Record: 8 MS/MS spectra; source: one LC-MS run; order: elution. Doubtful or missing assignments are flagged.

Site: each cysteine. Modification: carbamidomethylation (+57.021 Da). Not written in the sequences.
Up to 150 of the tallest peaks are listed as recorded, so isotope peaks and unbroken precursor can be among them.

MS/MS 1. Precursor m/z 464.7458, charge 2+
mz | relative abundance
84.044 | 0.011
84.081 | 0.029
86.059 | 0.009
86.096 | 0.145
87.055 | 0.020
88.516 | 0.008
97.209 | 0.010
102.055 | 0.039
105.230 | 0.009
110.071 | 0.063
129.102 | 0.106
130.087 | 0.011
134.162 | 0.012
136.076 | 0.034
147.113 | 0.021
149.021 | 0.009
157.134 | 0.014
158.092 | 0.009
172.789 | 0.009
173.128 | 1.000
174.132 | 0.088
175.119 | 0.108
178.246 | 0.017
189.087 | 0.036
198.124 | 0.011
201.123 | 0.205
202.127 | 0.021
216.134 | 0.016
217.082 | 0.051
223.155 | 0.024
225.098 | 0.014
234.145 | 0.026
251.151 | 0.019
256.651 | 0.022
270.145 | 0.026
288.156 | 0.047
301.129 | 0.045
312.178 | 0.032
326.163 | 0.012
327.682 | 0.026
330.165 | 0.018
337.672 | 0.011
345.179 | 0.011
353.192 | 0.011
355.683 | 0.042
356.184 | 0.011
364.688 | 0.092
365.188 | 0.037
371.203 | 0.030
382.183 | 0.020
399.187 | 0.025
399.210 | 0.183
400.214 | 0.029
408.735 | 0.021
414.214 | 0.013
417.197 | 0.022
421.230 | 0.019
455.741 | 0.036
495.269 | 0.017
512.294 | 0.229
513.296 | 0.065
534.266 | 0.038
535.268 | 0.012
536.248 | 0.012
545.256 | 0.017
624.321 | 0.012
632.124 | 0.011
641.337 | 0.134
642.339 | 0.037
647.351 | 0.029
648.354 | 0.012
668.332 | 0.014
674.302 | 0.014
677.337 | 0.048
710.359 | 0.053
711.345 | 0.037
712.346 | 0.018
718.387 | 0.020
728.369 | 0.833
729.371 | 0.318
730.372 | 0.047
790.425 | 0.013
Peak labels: 175.119 y1; 312.178 y2; 399.210 y3; 512.294 y4; 256.651 y4++; 641.337 y5; 728.369 y6; 364.688 y6++; 421.230 y7++; 201.123 b2; 288.156 b3; 417.197 b4; 158.092 y1-NH3; 382.183 y3-NH3; 495.269 y4-NH3; 710.359 y6-H2O; 711.345 y6-NH3; 355.683 y6-H2O++; 270.145 b3-H2O; 399.187 b4-H2O; 173.128 a2; 455.741 prec-H2O++; 189.087 internal-SE-CO; 217.082 internal-SE; 225.098 internal-SH; 330.165 internal-LSE; 84.044 immonium E-H2O; 86.096 immonium L/I; 102.055 immonium E; 110.071 immonium H; 174.132 a2 13C; 202.127 b2 13C; 356.184 y6-H2O++ 13C; 365.188 y6++ 13C; 400.214 y3 13C; 513.296 y4 13C; 642.339 y5 13C; 712.346 y6-NH3 13C; 729.371 y6 13C; 730.372 y6 13C2
Proposed peptide: SLSEISHR, 99%

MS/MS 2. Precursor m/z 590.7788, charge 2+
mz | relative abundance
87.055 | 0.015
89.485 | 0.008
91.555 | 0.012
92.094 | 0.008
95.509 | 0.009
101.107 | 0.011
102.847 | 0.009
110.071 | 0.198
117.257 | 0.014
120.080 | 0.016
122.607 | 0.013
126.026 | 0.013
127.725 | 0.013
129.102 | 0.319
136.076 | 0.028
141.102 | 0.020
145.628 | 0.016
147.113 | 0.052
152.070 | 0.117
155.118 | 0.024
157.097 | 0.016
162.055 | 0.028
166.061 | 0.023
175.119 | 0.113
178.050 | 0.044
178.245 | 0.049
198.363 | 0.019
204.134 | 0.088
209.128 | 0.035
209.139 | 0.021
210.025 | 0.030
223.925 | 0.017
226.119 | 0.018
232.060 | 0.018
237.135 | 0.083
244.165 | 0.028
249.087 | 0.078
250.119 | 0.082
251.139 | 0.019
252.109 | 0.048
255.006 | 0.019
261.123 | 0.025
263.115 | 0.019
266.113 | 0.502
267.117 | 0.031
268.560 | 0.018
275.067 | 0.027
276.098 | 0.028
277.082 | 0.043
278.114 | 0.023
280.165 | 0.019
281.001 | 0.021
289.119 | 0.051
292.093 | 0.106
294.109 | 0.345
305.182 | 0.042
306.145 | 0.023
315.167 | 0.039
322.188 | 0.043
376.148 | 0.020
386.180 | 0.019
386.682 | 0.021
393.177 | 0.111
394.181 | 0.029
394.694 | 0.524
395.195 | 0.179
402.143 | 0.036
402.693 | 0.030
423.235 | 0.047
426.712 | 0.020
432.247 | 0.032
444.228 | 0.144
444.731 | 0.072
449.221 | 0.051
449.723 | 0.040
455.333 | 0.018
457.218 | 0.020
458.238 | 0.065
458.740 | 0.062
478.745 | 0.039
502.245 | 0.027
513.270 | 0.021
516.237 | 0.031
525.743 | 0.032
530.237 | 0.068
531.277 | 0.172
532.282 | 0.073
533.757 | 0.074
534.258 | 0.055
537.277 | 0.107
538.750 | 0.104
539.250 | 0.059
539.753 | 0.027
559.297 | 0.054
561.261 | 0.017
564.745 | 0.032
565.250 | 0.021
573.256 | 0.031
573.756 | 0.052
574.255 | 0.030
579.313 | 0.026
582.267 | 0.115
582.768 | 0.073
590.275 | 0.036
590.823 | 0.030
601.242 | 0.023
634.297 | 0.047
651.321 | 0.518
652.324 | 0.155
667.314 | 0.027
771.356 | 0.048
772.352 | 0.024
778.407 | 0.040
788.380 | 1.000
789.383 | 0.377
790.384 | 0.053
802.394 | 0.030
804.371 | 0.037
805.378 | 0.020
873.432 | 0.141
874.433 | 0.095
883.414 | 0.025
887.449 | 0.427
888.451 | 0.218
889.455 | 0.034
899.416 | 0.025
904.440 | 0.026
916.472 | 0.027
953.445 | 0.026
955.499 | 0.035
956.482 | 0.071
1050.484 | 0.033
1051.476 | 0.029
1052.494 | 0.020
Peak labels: nothing assigned
Proposed peptide: no peptide assigned

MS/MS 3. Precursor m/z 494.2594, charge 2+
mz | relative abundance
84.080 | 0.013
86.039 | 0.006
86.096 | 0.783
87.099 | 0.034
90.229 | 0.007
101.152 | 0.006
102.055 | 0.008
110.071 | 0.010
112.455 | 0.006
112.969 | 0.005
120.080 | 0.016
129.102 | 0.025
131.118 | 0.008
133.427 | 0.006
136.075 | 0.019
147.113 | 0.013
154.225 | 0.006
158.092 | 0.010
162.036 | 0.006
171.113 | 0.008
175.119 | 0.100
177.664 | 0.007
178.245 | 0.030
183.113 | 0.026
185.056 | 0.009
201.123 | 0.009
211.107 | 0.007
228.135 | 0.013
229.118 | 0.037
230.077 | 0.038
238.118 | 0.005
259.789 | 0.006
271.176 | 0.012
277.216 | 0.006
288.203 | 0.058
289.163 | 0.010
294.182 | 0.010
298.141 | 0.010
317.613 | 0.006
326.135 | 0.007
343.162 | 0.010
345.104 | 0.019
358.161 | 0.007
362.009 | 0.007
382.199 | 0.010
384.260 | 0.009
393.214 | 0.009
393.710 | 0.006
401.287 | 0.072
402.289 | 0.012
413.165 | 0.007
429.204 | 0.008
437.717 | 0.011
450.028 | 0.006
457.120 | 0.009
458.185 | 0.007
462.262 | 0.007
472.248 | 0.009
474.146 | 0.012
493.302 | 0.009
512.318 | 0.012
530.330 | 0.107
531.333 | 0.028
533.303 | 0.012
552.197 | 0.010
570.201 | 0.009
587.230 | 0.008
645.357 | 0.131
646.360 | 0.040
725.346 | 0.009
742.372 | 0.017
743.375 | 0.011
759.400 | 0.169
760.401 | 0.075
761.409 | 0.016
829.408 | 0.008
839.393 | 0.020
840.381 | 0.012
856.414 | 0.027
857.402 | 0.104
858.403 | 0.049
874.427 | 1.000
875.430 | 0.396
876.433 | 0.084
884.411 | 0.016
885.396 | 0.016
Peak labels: 175.119 y1; 288.203 y2; 401.287 y3; 530.330 y4; 645.357 y5; 759.400 y6; 874.427 y7; 437.717 y7++; 229.118 b2; 343.162 b3; 458.185 b4; 587.230 b5; 158.092 y1-NH3; 271.176 y2-NH3; 384.260 y3-NH3; 512.318 y4-H2O; 742.372 y6-NH3; 856.414 y7-H2O; 857.402 y7-NH3; 429.204 y7-NH3++; 211.107 b2-H2O; 326.135 b3-NH3; 570.201 b5-NH3; 201.123 a2; 230.077 internal-N[Deamidated]N; 345.104 internal-N[Deamidated]ND; 358.161 internal-DEL; 474.146 internal-N[Deamidated]NDE; 86.096 immonium L/I; 102.055 immonium E; 87.099 immonium L/I 13C; 402.289 y3 13C; 531.333 y4 13C; 646.360 y5 13C; 743.375 y6-NH3 13C; 760.401 y6 13C; 761.409 y6 13C2; 858.403 y7-NH3 13C; 875.430 y7 13C; 876.433 y7 13C2
Proposed peptide: IN[Deamidated]NDELLR, 99%

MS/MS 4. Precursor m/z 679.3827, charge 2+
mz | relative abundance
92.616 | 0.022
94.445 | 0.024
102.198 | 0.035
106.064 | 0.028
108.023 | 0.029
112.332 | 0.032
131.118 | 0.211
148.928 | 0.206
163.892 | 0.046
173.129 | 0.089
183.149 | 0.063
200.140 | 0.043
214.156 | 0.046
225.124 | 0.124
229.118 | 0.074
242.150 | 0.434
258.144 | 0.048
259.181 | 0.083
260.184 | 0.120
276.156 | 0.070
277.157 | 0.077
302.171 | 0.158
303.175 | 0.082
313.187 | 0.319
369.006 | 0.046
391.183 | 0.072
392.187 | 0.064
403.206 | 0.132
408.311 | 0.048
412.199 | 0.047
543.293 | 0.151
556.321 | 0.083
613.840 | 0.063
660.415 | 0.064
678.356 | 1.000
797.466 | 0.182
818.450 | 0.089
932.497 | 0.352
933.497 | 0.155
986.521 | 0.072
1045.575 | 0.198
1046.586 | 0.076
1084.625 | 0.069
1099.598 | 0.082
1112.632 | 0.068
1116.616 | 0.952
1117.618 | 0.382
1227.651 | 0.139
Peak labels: 818.450 y6; 932.497 y7; 1045.575 y8; 1116.616 y9; 242.150 b2; 313.187 b3; 797.466 b7; 1112.632 b9; 613.840 b10++; 229.118 y2-NH3; 543.293 y4-H2O; 1099.598 y9-NH3; 1227.651 y10-NH3; 225.124 b2-NH3; 214.156 a2; 1084.625 a9; 933.497 y7 13C; 1046.586 y8 13C; 1117.618 y9 13C
Proposed peptide: LQAINTRW[Oxidation]LNI, 75%

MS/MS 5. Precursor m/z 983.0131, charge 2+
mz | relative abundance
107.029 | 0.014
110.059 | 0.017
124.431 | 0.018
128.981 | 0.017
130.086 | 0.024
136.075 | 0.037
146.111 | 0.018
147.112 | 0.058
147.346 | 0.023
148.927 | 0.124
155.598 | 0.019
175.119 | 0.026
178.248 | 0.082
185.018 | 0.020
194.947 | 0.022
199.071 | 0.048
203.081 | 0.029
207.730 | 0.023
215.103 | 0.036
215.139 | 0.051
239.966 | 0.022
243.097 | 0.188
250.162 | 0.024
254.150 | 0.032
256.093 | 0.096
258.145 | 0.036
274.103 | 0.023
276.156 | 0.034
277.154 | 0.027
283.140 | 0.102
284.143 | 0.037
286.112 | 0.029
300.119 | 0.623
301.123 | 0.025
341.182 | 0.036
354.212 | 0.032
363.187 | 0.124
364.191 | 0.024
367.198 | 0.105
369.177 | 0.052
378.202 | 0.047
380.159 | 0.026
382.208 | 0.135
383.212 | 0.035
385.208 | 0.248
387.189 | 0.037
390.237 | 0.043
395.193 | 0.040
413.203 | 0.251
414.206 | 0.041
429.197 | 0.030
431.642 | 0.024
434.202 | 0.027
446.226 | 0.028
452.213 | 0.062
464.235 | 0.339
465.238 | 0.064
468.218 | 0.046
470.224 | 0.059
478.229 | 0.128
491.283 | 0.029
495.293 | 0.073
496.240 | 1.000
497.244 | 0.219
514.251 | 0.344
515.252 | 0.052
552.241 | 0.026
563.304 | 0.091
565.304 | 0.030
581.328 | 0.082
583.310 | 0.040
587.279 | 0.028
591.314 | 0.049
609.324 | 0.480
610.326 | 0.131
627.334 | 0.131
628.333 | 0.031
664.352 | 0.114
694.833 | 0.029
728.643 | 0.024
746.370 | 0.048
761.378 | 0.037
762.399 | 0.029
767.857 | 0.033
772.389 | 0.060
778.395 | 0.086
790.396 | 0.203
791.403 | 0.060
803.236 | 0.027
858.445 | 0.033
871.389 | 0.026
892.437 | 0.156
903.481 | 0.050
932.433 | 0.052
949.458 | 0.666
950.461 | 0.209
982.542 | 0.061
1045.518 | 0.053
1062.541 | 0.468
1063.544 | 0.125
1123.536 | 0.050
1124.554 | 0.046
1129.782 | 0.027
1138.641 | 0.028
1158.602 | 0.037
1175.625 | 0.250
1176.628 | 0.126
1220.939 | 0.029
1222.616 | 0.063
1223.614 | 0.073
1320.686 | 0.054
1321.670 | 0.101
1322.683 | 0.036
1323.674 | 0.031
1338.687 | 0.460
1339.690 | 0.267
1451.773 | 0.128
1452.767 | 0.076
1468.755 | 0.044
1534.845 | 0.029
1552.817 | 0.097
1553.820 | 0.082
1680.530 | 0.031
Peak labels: 147.112 y1; 276.156 y2; 363.187 y3; 464.235 y4; 563.304 y5; 664.352 y6; 778.395 y7; 892.437 y8; 949.458 y9; 1062.541 y10; 1175.625 y11; 1338.687 y12; 1451.773 y13; 1552.817 y14; 243.097 b2; 300.119 b3; 413.203 b4; 514.251 b5; 627.334 b6; 790.396 b7; 903.481 b8; 130.086 y1-NH3; 258.145 y2-H2O; 446.226 y4-H2O; 932.433 y9-NH3; 1045.518 y10-NH3; 1158.602 y11-NH3; 1320.686 y12-H2O; 1321.670 y12-NH3; 395.193 b4-H2O; 496.240 b5-H2O; 609.324 b6-H2O; 772.389 b7-H2O; 215.103 a2; 385.208 a4; 762.399 a7; 215.139 internal-LT; 277.154 internal-IY; 286.112 internal-GNN; 378.202 internal-TIY; 387.189 internal-DGLT; 390.237 internal-IYL; 491.283 internal-LTIY; 136.075 immonium Y; 301.123 b3 13C; 364.191 y3 13C; 414.206 b4 13C; 465.238 y4 13C; 497.244 b5-H2O 13C; 515.252 b5 13C; 610.326 b6-H2O 13C; 628.333 b6 13C; 791.403 b7 13C; 950.461 y9 13C; 1063.544 y10 13C; 1176.628 y11 13C; 1322.683 y12-NH3 13C; 1339.690 y12 13C; 1452.767 y13 13C; 1553.820 y14 13C
Proposed peptide: [Delta:H(2)C(2)]-TDGLTIYLIGNNTVTSEK, 90%

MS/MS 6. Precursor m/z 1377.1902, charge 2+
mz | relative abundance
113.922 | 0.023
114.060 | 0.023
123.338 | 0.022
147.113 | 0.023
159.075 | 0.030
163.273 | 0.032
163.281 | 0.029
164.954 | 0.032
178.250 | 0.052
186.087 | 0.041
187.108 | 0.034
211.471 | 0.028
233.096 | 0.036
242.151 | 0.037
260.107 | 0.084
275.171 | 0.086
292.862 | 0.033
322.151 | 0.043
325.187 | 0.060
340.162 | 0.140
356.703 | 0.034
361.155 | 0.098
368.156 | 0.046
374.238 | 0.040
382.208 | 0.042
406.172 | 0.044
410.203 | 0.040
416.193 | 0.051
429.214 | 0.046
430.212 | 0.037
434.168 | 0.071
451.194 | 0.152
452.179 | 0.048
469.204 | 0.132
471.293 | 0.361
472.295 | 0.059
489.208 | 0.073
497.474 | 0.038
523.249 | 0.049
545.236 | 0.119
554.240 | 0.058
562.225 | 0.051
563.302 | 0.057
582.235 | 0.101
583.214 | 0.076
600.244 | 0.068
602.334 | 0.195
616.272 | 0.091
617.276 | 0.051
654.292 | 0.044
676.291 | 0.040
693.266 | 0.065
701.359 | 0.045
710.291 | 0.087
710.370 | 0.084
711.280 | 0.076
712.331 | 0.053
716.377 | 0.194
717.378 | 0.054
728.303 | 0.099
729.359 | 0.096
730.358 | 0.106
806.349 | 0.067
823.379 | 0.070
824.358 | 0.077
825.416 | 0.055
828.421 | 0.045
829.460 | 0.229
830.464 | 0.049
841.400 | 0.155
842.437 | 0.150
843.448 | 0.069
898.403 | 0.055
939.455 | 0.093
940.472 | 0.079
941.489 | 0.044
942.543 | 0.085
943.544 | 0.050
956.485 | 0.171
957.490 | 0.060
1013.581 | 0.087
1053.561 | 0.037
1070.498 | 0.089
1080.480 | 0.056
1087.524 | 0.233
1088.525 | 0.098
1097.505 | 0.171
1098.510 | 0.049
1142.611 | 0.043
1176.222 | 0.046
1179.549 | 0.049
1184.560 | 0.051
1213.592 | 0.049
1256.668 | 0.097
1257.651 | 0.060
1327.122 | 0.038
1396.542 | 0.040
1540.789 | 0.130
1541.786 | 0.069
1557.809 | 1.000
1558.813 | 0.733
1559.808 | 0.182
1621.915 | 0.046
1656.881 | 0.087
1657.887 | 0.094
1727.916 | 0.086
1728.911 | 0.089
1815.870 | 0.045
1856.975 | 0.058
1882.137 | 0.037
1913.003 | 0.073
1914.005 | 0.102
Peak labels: 147.113 y1; 275.171 y3; 374.238 y4; 471.293 y5; 602.334 y6; 716.377 y7; 829.460 y8; 942.543 y9; 1013.581 y10; 1256.668 y12; 1557.809 y15; 1656.881 y16; 1727.916 y17; 1913.003 y19; 368.156 b4; 469.204 b5; 600.244 b6; 728.303 b7; 898.403 b9; 1097.505 b11; 1540.789 y15-NH3; 451.194 b5-H2O; 452.179 b5-NH3; 582.235 b6-H2O; 583.214 b6-NH3; 710.291 b7-H2O; 711.280 b7-NH3; 823.379 b8-H2O; 824.358 b8-NH3; 1080.480 b11-NH3; 1179.549 b12-NH3; 340.162 a4; 186.087 internal-GQ; 233.096 internal-TM; 242.151 internal-QI; 260.107 internal-MQ; 325.187 internal-AVPG; 361.155 internal-TMQ; 416.193 internal-PGFN; 430.212 internal-MQIG; 545.236 internal-PGFNE; 616.272 internal-PGFNEA; 472.295 y5 13C; 617.276 internal-PGFNEA 13C; 717.378 y7 13C; 830.464 y8 13C; 943.544 y9 13C; 1098.510 b11 13C; 1541.786 y15-NH3 13C; 1558.813 y15 13C; 1559.808 y15 13C2; 1657.887 y16 13C; 1728.911 y17 13C; 1914.005 y19 13C
Proposed peptide: ND[Dehydrated]GVTMQIGQAVPGFNEALLNMPVGAK, 80%; alternatively NDGVT[Dehydrated]MQIGQAVPGFNEALLNMPVGAK, 5%
Positional isomers that this scan does not fully resolve.

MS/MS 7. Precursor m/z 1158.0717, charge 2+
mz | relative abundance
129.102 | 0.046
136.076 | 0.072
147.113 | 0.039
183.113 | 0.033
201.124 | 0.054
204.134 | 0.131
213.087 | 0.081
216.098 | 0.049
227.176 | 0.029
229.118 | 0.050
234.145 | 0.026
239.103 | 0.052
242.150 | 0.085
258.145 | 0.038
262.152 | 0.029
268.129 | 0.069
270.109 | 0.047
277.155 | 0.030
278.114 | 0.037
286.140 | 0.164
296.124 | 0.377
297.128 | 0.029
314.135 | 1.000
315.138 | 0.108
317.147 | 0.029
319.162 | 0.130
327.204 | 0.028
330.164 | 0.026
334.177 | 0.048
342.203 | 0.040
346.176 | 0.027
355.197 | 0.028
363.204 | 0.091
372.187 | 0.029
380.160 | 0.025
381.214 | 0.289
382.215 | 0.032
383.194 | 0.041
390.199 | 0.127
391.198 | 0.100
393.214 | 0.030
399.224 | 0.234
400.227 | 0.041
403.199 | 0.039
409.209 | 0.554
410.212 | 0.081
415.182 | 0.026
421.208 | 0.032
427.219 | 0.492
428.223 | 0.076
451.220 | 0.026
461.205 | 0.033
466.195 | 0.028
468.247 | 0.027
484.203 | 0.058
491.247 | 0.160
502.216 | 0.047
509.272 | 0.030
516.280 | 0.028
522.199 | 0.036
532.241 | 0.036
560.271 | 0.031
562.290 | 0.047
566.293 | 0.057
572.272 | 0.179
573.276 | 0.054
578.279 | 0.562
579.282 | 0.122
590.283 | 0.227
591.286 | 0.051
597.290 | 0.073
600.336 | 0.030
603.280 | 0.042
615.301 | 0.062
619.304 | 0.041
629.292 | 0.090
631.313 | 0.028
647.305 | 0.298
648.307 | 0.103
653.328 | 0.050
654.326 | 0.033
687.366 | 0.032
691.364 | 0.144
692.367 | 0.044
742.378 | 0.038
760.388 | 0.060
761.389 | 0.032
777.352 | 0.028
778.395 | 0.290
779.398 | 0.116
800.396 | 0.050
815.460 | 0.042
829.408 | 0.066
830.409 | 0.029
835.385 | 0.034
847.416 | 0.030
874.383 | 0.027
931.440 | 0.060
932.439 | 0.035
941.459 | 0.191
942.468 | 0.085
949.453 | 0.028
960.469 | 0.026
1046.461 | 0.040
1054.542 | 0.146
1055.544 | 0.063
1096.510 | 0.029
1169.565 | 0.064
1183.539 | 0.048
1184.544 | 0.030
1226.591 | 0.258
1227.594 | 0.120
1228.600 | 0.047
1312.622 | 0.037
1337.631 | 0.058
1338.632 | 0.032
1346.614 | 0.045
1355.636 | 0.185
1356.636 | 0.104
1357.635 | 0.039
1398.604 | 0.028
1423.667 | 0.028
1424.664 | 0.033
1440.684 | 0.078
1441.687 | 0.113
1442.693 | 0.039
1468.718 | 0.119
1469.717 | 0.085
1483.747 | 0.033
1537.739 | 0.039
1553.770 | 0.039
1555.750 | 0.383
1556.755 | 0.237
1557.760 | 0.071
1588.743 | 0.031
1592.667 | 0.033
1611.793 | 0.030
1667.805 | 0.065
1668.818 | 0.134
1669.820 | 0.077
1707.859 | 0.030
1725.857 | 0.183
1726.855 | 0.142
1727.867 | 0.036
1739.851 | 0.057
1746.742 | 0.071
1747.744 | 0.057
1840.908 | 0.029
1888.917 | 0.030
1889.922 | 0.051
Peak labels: 147.113 y1; 204.134 y2; 319.162 y3; 390.199 y4; 491.247 y5; 578.279 y6; 691.364 y7; 778.395 y8; 941.459 y9; 1054.542 y10; 1169.565 y11; 1226.591 y12; 1355.636 y13; 1468.718 y14; 1555.750 y15; 1725.857 y17; 1888.917 y18; 213.087 b2; 314.135 b3; 427.219 b4; 590.283 b5; 647.305 b6; 760.388 b7; 847.416 b8; 1537.739 b14; 129.102 y1-H2O; 372.187 y4-H2O; 560.271 y6-H2O; 1337.631 y13-H2O; 1707.859 y17-H2O; 296.124 b3-H2O; 409.209 b4-H2O; 572.272 b5-H2O; 629.292 b6-H2O; 742.378 b7-H2O; 829.408 b8-H2O; 286.140 a3; 399.224 a4; 562.290 a5; 183.113 internal-IS-H2O; 201.124 internal-IS; 229.118 internal-DL; 258.145 internal-GIS; 277.155 internal-LY; 330.164 internal-SLE; 334.177 internal-LYG; 415.182 internal-LEGD; 421.208 internal-YGIS; 451.220 internal-YSIS; 136.076 immonium Y; 297.128 b3-H2O 13C; 315.138 b3 13C; 400.227 a4 13C; 410.212 b4-H2O 13C; 428.223 b4 13C; 573.276 b5-H2O 13C; 579.282 y6 13C; 591.286 b5 13C; 648.307 b6 13C; 692.367 y7 13C; 761.389 b7 13C; 779.398 y8 13C; 830.409 b8-H2O 13C; 942.468 y9 13C; 1055.544 y10 13C; 1227.594 y12 13C; 1228.600 y12 13C2; 1338.632 y13-H2O 13C; 1356.636 y13 13C; 1357.635 y13 13C2; 1469.717 y14 13C; 1556.755 y15 13C; 1557.760 y15 13C2; 1726.855 y17 13C; 1727.867 y17 13C2; 1889.922 y18 13C
Proposed peptide: [Delta:H(2)C(2)]-EGTLYGISLEGDLYSISTADGK, 90%

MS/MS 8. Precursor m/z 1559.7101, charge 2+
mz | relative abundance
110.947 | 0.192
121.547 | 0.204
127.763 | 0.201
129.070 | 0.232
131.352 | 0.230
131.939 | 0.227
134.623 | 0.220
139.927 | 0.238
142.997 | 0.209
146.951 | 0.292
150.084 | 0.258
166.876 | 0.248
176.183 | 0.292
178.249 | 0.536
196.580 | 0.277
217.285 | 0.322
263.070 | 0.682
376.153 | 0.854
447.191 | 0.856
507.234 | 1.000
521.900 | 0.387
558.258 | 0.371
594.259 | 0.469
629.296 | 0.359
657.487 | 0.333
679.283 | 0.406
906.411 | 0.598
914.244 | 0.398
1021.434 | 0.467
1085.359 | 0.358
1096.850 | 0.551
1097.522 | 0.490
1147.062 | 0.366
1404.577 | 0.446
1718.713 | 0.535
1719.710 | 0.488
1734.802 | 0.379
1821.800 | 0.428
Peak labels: 507.234 y4; 679.283 y6; 906.411 y8; 1021.434 y9; 1404.577 y12; 1718.713 y15; 263.070 b2; 376.153 b3; 447.191 b4; 594.259 b5; 1719.710 y15 13C
Proposed peptide: DM[Oxidation]LAFFSLPITFGWAGYYDNIGDMSNR with an M+1 precursor, 90%

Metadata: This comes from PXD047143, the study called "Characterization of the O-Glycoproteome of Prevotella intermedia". The material is from Prevotella intermedia ATCC 25611 = DSM 20706. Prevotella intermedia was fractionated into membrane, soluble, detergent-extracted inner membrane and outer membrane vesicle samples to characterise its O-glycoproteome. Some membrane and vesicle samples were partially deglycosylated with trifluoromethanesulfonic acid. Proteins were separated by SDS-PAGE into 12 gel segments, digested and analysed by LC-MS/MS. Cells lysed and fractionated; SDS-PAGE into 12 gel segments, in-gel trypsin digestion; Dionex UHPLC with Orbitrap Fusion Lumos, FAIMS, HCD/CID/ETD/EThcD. Experimental condition: strain: ATCC 25611. Proteins were subjected to digestion with trypsin. Instrument = Orbitrap Fusion Lumos.